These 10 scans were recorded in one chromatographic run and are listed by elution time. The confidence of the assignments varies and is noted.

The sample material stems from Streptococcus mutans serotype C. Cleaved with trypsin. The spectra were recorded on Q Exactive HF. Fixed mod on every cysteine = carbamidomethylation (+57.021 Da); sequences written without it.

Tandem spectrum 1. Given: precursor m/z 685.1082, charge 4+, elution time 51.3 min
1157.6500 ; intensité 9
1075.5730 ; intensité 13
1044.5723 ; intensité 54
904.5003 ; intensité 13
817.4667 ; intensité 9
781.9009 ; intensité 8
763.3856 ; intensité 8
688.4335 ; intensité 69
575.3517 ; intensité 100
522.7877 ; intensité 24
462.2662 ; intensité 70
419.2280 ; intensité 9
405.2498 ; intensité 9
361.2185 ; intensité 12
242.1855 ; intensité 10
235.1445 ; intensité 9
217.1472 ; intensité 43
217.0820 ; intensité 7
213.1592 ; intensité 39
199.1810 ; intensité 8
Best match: IKYVSGGQAMRN(deam)QQVGNSEIITSVR picked at isotope +1
ID confidence: toss-up, 50%
Other possibilities: IKYVSGGQAMRNQQ(deam)VGNSEIITSVR picked at isotope +1 [long shot, 15%]; IKYVSGGQAMRNQ(deam)QVGNSEIITSVR picked at isotope +1 [long shot, 10%]; IKYVSGGQ(deam)AMRNQQVGNSEIITSVR picked at isotope +1 [long shot, 10%]
Explained peaks for the leading candidate: 575.3517 = y5, 462.2662 = y4, 688.4335 = y6, 1075.5730 = y10, 361.2185 = y3, 242.1855 = b2, 817.4667 = y7, 405.2498 = b3, 217.0820 = internal SE

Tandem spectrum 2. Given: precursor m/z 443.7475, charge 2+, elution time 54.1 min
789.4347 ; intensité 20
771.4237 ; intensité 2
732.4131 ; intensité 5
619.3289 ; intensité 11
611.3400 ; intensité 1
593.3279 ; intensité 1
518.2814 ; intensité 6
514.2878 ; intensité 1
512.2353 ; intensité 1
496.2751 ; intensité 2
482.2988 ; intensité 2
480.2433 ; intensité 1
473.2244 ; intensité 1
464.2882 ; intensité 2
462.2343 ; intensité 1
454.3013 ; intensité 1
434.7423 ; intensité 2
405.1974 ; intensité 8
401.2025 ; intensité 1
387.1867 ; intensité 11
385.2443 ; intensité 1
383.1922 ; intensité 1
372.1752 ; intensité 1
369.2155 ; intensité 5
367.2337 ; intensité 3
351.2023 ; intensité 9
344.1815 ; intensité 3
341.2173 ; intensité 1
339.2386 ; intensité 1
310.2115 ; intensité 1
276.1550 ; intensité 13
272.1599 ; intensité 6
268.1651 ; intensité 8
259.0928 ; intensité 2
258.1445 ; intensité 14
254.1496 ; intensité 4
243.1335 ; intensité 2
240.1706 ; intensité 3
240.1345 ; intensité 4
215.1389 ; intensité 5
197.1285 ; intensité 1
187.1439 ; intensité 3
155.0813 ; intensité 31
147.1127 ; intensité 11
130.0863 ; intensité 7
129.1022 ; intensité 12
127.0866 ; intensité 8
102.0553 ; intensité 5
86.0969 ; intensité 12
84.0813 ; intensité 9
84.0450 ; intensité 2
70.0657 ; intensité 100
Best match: PGLTIEEK
ID confidence: near certain, 99%
Other possibilities: n/a
From protein: Peptide ABC transporter substrate-binding protein (IGS65_006550, A0AAX1K1D8); Taxon: Streptococcus mutans
Explained peaks: 70.0657 = imm(P), 155.0813 = b2, 789.4347 = y7, 258.1445 = y2-H2O, 276.1550 = y2, 86.0969 = imm(L/I), 129.1022 = y1-H2O, 619.3289 = y5, 387.1867 = y3-H2O, 147.1127 = y1, 84.0813 = imm(K-NH3), 351.2023 = b4-H2O, 127.0866 = a2, 268.1651 = b3, 405.1974 = y3, 130.0863 = y1-NH3, 518.2814 = y4, 272.1599 = internal GLT, 732.4131 = y6, 215.1389 = internal LT, 369.2155 = b4, 102.0553 = imm(E), 254.1496 = internal GLT-H2O, 187.1439 = internal LT-CO, 344.1815 = internal TIE, 240.1706 = a3, 243.1335 = internal IE, 464.2882 = b5-H2O, 259.0928 = internal EE, 771.4237 = y7-H2O, 84.0450 = imm(E-H2O), 434.7423 = precursor-H2O++, 482.2988 = b5, 611.3400 = b6, 454.3013 = a5, 372.1752 = internal IEE, 385.2443 = internal GLTI, 473.2244 = internal TIEE, 593.3279 = b6-H2O, 341.2173 = a4, 197.1285 = internal LT-H2O

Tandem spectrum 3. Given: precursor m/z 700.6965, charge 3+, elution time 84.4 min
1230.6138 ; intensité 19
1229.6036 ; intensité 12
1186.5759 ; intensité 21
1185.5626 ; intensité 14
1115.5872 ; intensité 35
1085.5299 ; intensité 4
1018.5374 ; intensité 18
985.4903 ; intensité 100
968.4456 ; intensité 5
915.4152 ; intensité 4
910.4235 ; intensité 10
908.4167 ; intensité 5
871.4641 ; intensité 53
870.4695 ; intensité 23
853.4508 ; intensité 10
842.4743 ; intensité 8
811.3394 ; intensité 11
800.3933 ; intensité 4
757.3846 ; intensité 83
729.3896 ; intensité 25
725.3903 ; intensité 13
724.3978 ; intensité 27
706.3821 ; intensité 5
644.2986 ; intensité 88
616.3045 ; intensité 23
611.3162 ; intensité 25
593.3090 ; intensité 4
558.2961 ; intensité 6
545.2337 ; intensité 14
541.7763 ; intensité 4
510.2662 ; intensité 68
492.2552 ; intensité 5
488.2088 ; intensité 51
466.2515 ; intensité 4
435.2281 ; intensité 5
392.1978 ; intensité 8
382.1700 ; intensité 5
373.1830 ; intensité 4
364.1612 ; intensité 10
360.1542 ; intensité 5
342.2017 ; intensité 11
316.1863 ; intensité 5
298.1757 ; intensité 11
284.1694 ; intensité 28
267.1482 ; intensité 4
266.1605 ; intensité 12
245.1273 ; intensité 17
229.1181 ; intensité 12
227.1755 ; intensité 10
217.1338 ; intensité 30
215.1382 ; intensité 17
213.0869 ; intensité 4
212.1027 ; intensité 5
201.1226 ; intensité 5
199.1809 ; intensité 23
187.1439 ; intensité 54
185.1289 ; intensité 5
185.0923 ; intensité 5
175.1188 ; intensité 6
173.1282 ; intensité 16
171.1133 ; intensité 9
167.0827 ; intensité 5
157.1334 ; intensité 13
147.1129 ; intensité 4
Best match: RSEN(deam)GVIIDPFFLTPEHK
ID confidence: very likely, 90%
Other possibilities: n/a
From protein: Inosine-5'-monophosphate dehydrogenase (guaB, A0AAX1K1D5); Taxon: Streptococcus mutans
Explained peaks: 985.4903 = b9, 644.2986 = b6, 757.3846 = b7, 510.2662 = y4, 187.1439 = internal LT-CO, 871.4641 = y7, 488.2088 = b4, 1115.5872 = y9, 217.1338 = internal PF-CO, 284.1694 = y2, 724.3978 = y6, 611.3162 = y5, 729.3896 = a7, 616.3045 = a6, 870.4695 = b8, 199.1809 = internal II-CO, 1230.6138 = y10, 1018.5374 = y8, 245.1273 = internal PF, 215.1382 = internal LT, 545.2337 = b5, 229.1181 = internal ID, 1229.6036 = b11, 266.1605 = y2-H2O, 342.2017 = internal IID, 364.1612 = internal PEH, 853.4508 = b8-NH3, 227.1755 = internal II, 842.4743 = a8, 392.1978 = internal PFF, 558.2961 = y9++, 492.2552 = y4-H2O, 185.0923 = internal DP-CO, 360.1542 = internal DPF, 201.1226 = internal ID-CO, 706.3821 = y6-H2O, 147.1129 = y1, 593.3090 = y5-H2O, 213.0869 = internal DP, 267.1482 = y2-NH3, 541.7763 = b10++, 373.1830 = b3

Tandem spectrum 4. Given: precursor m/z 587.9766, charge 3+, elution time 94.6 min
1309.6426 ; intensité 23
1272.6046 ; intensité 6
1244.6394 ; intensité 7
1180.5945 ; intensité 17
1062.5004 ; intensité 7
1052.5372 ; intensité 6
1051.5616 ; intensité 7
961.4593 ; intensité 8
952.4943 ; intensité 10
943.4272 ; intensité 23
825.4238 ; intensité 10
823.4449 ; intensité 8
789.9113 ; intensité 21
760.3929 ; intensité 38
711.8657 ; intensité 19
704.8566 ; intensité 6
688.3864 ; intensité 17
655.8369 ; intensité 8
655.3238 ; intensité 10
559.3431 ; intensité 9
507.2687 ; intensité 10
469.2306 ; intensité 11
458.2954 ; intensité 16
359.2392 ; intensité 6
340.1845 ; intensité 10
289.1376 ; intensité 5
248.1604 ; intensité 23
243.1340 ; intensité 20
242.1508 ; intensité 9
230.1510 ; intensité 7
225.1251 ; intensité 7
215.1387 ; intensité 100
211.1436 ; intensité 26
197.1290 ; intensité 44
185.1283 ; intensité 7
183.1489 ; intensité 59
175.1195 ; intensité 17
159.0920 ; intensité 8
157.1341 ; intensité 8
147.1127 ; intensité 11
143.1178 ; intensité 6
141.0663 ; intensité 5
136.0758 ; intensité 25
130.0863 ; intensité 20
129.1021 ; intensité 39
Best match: ELPLEEVEIETPITK, carrying a sodium ion in place of a proton (+21.982 Da) at an undetermined site
ID confidence: very likely, 90%
Other possibilities: n/a
From protein: Uracil phosphoribosyltransferase (upp, Q8DST6); Taxon: Streptococcus mutans
Explained peaks: 215.1387 = a2, 183.1489 = internal LP-CO, 129.1021 = y1-H2O, 760.3929 = y13++, 211.1436 = internal LP, 1309.6426 = y11, 248.1604 = y2, 943.4272 = b8-H2O, 243.1340 = b2, 130.0863 = y1-NH3, 711.8657 = y12++, 688.3864 = y6, 1180.5945 = y10, 458.2954 = y4, 147.1127 = y1, 469.2306 = internal PLEE, 340.1845 = b3, 655.3238 = y11++, 507.2687 = y13+++, 952.4943 = y8, 559.3431 = y5, 961.4593 = b8, 1051.5616 = y9, 230.1510 = y2-H2O, 225.1251 = b2-H2O

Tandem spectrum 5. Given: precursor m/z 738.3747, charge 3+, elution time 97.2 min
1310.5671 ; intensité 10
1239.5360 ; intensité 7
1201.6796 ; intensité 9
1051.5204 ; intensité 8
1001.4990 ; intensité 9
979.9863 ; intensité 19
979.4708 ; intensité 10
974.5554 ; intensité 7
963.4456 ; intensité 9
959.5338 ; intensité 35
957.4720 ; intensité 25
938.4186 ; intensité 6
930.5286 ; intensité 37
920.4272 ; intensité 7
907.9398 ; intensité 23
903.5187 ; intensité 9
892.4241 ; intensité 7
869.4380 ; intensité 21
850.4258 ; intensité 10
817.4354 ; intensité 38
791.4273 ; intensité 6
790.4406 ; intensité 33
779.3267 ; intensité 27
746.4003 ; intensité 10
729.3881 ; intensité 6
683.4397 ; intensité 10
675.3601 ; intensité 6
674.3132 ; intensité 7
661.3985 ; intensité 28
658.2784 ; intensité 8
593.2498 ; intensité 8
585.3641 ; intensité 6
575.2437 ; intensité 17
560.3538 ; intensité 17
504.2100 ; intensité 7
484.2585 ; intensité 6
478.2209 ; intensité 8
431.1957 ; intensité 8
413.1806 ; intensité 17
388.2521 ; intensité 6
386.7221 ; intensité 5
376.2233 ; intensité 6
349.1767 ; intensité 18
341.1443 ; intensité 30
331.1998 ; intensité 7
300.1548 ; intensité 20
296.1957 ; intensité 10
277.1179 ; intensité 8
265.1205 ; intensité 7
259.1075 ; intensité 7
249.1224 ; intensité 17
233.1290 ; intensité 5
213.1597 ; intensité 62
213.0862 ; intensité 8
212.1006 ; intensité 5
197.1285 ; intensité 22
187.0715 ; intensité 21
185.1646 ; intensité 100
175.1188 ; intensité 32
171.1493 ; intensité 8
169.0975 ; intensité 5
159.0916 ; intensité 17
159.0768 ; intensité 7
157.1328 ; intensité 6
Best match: GELVDNEALFEALETGTVKR, carrying a sodium ion in place of a proton (+21.982 Da) at an undetermined site
ID confidence: very likely, 90%
Other possibilities: n/a
From protein: D-3-phosphoglycerate dehydrogenase (IGS65_000500, A0AAX1K2S6); Taxon: Streptococcus mutans
Explained peaks: 790.4406 = y7, 175.1188 = y1, 661.3985 = y6, 779.3267 = b7, 957.4720 = y17++, 907.9398 = y16++, 187.0715 = b2, 300.1548 = b3, 560.3538 = y5, 850.4258 = y15++, 1310.5671 = b12, 963.4456 = b9, 903.5187 = y8, 1239.5360 = b11, 331.1998 = y6++, 159.0768 = a2, 974.5554 = y9, 386.7221 = y7-H2O++

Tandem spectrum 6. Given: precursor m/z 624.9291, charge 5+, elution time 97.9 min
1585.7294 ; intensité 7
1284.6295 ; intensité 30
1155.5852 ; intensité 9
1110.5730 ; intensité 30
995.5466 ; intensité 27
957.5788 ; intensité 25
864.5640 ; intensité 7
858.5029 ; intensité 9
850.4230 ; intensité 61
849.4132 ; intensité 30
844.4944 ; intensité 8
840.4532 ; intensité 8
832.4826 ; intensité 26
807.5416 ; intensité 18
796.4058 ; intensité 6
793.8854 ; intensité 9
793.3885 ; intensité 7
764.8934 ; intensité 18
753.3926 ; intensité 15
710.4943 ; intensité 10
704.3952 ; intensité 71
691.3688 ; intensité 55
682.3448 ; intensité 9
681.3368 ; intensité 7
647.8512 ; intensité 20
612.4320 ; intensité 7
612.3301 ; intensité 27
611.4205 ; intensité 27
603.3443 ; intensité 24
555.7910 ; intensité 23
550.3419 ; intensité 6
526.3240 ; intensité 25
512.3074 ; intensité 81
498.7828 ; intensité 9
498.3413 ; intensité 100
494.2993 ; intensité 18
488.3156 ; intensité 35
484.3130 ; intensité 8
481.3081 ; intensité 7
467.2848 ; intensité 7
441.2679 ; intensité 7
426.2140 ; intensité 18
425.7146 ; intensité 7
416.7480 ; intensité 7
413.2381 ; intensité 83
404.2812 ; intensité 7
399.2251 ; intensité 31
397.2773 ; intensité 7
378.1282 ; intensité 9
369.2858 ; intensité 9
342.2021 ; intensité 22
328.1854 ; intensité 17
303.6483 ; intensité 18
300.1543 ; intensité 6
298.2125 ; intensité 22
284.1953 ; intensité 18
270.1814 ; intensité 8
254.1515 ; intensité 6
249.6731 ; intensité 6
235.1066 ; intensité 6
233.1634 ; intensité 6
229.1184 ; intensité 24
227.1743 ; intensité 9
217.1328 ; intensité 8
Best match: AVVKKPDIYIFDDSFSALDYKTDSLLR picked at isotope +1
ID confidence: very likely, 90%
Other possibilities: n/a
From protein: ABC transporter ATP-binding protein (IGS65_003645, A0AAX1K576); Taxon: Streptococcus mutans
Explained peaks: 704.3952 = y6, 691.3688 = y12++, 488.3156 = y4, 1110.5730 = y9, 995.5466 = y8, 612.3301 = y10++, 832.4826 = y7, 603.3443 = y5, 555.7910 = y9++, 647.8512 = y11++, 764.8934 = y13++, 378.1282 = internal FDD, 270.1814 = b3, 416.7480 = y7++, 300.1543 = internal ALD

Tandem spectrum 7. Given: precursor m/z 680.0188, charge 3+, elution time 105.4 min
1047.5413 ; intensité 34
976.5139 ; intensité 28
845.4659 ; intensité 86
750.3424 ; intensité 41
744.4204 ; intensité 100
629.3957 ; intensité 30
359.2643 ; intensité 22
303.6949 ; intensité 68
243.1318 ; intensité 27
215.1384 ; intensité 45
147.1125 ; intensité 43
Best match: IEAGTFMVAAAMTN(deam)GNVLVK
ID confidence: very likely, 90%
Other possibilities: n/a
From protein: UDP-N-acetylglucosamine 1-carboxyvinyltransferase 1 (murA1, Q8DT57); Taxon: Streptococcus mutans
Explained peaks: 744.4204 = y7, 845.4659 = y8, 215.1384 = a2, 147.1125 = y1, 750.3424 = b7, 1047.5413 = y10, 629.3957 = y6, 976.5139 = y9, 243.1318 = b2, 359.2643 = y3

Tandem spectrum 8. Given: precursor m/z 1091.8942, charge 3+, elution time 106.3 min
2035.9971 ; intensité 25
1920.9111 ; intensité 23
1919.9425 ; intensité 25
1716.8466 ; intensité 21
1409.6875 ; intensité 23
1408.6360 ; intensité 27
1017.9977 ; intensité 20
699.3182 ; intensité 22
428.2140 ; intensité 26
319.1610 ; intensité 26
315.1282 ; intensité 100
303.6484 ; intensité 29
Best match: GEQLEAAINALKN(deam)GEVLLVENTRFEDVDGK picked at isotope +1
ID confidence: toss-up, 50%
Other possibilities: GEQLEAAINALKNGEVLLVEN(deam)TRFEDVDGK picked at isotope +1 [long shot, 5%]
Explained peaks for the leading candidate: 315.1282 = b3, 1408.6360 = y12, 319.1610 = y3, 428.2140 = b4, 1919.9425 = y17, 699.3182 = b7, 1716.8466 = y15-NH3, 1017.9977 = y18++

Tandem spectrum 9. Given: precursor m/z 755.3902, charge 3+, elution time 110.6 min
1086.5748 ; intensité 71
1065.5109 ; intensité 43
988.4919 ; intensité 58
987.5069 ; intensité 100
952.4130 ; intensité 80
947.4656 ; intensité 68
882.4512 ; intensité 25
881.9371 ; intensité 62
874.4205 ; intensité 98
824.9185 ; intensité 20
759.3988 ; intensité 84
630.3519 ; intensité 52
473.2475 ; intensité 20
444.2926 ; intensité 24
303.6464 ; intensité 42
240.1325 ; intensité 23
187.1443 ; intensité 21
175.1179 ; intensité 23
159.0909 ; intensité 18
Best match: VGTIMNADQIIVLDEGEIVGR, carrying a sodium ion in place of a proton (+21.982 Da) at an undetermined site
ID confidence: very likely, 90%
Other possibilities: n/a
From protein: ABC transporter ATP-binding protein (IGS65_003645, A0AAX1K576); Taxon: Streptococcus mutans
Explained peaks: 987.5069 = y9, 874.4205 = y8, 759.3988 = y7, 952.4130 = b9, 1086.5748 = y10, 947.4656 = y17++, 881.9371 = y16++, 630.3519 = y6, 1065.5109 = b10, 444.2926 = y4, 175.1179 = y1, 240.1325 = b3-H2O, 824.9185 = y15++

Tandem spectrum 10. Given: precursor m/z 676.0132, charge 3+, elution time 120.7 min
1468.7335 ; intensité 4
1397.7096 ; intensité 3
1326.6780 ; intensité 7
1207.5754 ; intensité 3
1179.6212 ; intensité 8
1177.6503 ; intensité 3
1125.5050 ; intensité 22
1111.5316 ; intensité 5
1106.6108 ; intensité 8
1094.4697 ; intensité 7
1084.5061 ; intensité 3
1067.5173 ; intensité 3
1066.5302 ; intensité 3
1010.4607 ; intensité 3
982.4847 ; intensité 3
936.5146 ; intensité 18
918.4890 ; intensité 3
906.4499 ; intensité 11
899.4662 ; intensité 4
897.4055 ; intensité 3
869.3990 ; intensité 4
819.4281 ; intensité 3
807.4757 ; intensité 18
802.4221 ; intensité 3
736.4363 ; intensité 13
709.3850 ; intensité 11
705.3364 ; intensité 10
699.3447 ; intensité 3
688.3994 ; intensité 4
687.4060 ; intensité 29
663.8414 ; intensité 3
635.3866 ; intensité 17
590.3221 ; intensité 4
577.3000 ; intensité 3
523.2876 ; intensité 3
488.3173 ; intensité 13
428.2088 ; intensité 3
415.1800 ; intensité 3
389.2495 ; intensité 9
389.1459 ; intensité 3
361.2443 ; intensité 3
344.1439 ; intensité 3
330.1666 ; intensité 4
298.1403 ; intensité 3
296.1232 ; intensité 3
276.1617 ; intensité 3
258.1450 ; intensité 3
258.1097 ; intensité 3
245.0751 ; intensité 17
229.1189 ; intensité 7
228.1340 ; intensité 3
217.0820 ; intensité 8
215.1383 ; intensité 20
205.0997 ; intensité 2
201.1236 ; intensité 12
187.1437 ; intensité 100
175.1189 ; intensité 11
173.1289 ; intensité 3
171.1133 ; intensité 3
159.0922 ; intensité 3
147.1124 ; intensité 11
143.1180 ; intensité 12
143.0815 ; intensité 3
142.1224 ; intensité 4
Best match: TIDEVAAFLEIDPTQTIK + a sodium ion in place of a proton (+21.982 Da) (site open)
ID confidence: very likely, 90%
Other possibilities: n/a
From protein: Proline--tRNA ligase (proS, Q8DSJ9); Taxon: Streptococcus mutans
Explained peaks: 187.1437 = a2, 687.4060 = y6, 215.1383 = b2, 245.0751 = internal DE, 143.1180 = internal VA-CO, 201.1236 = internal ID-CO, 906.4499 = y16++, 147.1124 = y1, 217.0820 = internal DE-CO, 1179.6212 = y10, 1326.6780 = y11, 229.1189 = internal ID, 1111.5316 = b10, 590.3221 = y10++, 330.1666 = b3, 1066.5302 = y9, 1397.7096 = y12, 344.1439 = internal DEV, 663.8414 = y11++, 802.4221 = y7, 415.1800 = internal DEVA, 361.2443 = y3, 171.1133 = internal VA
Another precursor seems to contribute: AADTMLNMAGIEATFVITR (3+), giving 143.0815 = b2, 175.1189 = y1, 258.1097 = b3, 389.2495 = y3, 488.3173 = y4, 635.3866 = y5, 736.4363 = y6, 807.4757 = y7, 936.5146 = y8, 1106.6108 = y10, 1177.6503 = y11